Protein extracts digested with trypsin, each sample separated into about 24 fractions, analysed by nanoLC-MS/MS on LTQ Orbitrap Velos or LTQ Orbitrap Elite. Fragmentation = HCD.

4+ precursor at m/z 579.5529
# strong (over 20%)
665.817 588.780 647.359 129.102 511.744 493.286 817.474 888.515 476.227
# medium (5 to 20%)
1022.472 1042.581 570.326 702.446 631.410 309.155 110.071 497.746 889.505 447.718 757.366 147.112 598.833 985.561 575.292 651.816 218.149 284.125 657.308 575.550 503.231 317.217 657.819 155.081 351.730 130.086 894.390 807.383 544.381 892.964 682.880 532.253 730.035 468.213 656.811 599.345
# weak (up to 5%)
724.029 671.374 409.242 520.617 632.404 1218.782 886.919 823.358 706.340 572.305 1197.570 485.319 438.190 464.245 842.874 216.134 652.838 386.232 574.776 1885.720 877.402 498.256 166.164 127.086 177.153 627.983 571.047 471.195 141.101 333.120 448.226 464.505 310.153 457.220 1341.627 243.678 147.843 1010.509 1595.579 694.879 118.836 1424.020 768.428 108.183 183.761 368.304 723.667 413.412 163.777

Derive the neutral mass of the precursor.
2314.182 Da, from (m/z − 1.00728) × 4.

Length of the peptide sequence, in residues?
Number of residues: 24.

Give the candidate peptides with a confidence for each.
KATC(+57.02)APQHGAPGPGPADASKVVAK
Probability correct: 0.99
Alternative assignments: none found

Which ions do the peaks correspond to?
{"110.071": "immonium H", "127.086": "internal PG-CO", "129.102": "y(1)-H2O", "130.086": "y(1)-NH3", "147.112": "y(1)", "155.081": "internal PG", "216.134": "internal SK", "218.149": "y(2)", "284.125": "internal PAD", "309.155": "internal PGPG", "317.217": "y(3)", "333.120": "internal ATC(+57.02)", "351.730": "y(7)++", "409.242": "y(8)++", "447.718": "b(8)++", "476.227": "b(9)++", "493.286": "y(10)++", "503.231": "b(10)-NH3++", "511.744": "b(10)++", "532.253": "b(5)", "544.381": "y(5)", "570.326": "y(12)++", "575.292": "precursor-NH3++++", "588.780": "b(12)++", "598.833": "y(13)++", "631.410": "y(6)", "647.359": "y(14)++", "656.811": "b(14)-H2O++", "657.308": "b(14)-NH3++", "665.817": "b(14)++", "682.880": "y(15)++", "702.446": "y(7)", "757.366": "b(7)", "807.383": "b(17)++", "817.474": "y(8)", "877.402": "b(8)-NH3", "888.515": "y(9)", "985.561": "y(10)", "1022.472": "b(10)", "1042.581": "y(11)"}